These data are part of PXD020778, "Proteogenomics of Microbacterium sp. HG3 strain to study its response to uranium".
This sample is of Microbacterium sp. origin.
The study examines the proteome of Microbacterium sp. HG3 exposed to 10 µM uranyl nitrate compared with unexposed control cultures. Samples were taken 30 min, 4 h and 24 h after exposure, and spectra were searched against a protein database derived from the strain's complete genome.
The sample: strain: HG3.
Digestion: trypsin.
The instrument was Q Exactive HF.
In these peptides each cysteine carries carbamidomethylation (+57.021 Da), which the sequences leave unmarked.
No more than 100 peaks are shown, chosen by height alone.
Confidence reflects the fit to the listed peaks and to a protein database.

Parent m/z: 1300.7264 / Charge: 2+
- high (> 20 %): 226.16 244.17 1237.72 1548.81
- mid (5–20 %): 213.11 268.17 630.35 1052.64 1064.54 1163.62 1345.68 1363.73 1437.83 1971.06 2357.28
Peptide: ATLLVEDGQHVTVGQPILVGTLDPK
Confidence: strong, 90%
Calculated monoisotopic mass: 2599.4221 Da | Protein match: DNA-directed RNA polymerase subunit beta' (rpoC, A0AAJ5VCT3) | Observed mass: 2599.438 Da | Order not shown by the fragments: A1-H10, T12-V13, G14-Q15, P16-V19, G20-D23, P24-K25
Assignments:
y2 244.17
y2-H2O 226.16
y12 1237.72
b15 1548.81
y14 1437.83
y6 630.35
b23 2357.28
y10 1052.64
b11 1163.62
b10 1064.54
b13 1363.73
b3-H2O 268.17